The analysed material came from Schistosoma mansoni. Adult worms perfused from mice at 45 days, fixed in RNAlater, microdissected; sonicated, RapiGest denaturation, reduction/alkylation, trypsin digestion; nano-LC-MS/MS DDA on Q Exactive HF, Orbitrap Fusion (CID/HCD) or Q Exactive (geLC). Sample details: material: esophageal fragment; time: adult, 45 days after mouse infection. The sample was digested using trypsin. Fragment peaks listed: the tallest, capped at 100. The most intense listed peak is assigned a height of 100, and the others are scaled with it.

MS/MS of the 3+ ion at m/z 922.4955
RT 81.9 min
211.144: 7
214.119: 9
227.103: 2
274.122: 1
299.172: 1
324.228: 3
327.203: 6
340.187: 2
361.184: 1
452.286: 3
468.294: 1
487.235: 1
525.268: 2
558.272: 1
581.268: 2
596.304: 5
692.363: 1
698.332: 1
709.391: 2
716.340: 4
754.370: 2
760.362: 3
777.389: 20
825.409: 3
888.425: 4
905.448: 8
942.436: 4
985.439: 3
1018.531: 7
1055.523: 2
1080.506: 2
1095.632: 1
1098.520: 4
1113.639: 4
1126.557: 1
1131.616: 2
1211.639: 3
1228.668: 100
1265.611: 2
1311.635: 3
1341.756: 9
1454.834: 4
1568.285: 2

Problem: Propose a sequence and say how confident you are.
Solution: NVIC[Carbamidomethyl]AGTPELANALIPLIQPVGYARD (confident)

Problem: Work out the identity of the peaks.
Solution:
- 1228.668: y11
- 777.389: y7
- 1341.756: y12
- 214.119: b2
- 905.448: y8
- 1018.531: y9
- 211.144: IP internal
- 327.203: b3
- 596.304: PELANA internal
- 942.436: b9
- 716.340: b7
- 888.425: y8-NH3
- 1454.834: y13
- 1311.635: b13
- 760.362: y7-NH3
- 324.228: LIP internal
- 452.286: PLIQ internal
- 1211.639: y11-NH3
- 525.268: PELAN internal
- 581.268: y5
- 1131.616: y10
- 340.187: PEL internal
- 227.103: PE internal
- 1055.523: b10
- 698.332: b7-H2O
- 1126.557: b11
- 558.272: b5
- 274.122: IC[Carbamidomethyl] internal
- 361.184: y3
- 299.172: LAN internal
- 487.235: b4

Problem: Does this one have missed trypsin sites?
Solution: The sequence shows 1: after R25.

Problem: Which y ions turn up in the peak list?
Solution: y3, y5, y7, y8, y9, y10, y11, y12 and y13.

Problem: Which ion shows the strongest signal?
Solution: You are looking at y11 at m/z 1228.668, which corresponds to the last 11 residues (PLIQPVGYARD), charge 1+.

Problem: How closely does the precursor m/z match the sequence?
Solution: The error is +2.3 ppm, given a calculated m/z of 922.4933.